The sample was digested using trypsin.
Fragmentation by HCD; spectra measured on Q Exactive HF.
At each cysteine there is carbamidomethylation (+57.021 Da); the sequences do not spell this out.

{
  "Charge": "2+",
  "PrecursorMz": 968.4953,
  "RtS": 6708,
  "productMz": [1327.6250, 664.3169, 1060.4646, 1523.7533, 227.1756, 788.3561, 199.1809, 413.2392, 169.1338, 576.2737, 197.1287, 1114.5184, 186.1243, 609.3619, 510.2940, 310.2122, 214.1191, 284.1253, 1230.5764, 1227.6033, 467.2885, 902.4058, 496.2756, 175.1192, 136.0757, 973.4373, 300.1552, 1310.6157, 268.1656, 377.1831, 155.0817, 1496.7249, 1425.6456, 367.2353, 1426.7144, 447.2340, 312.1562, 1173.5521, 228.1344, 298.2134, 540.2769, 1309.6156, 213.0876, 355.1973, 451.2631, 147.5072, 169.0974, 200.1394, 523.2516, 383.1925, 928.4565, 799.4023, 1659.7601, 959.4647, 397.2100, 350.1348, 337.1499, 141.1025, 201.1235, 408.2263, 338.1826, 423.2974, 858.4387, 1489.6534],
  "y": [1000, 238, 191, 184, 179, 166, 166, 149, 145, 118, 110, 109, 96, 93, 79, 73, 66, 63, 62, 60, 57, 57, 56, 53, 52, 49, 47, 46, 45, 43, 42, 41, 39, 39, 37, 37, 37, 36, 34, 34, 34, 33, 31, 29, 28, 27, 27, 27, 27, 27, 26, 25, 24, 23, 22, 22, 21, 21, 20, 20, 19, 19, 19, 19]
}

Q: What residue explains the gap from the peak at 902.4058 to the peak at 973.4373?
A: The gap is 71.0315, which matches alanine (A), residue mass 71.0371.

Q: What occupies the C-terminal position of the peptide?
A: Residue: arginine (R).

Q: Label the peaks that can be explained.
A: 175.12 [y1 +R], 447.23 [y4 +SNA], 576.27 [y5 +E], 788.36 [y7 +PD], 902.41 [y8 +N], 973.44 [y9 +A], 1060.46 [y10 +S], 1173.55 [y11 +I], 1230.58 [y12 +G], 1327.63 [y13 +P], 664.32 [y13++], 1523.75 [y15 +PV], 227.18 [b2 +LL], 298.21 [b3 +A], 413.24 [b4 +D], 510.29 [b5 +P], 609.36 [b6 +V], 1309.62 [y13-H2O], 199.18 [a2], 155.08 [int(PG)], 169.13 [int(PV-CO)], 197.13 [int(PV)], 201.12 [int(IS)], 213.09 [int(DP)], 268.17 [int(PGI)], 284.13 [int(ADP)], 300.16 [int(LAD)], 312.16 [int(DPV)], 355.20 [int(PGIS)], 367.24 [int(VPGI)], 383.19 [int(ADPV)], 397.21 [int(LADP)], 540.28 [int(PGISAN)], 1310.62 [y13-H2O M+1]

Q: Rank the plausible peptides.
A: LLADPVPGISANPDESNAR
Est. probability: 0.99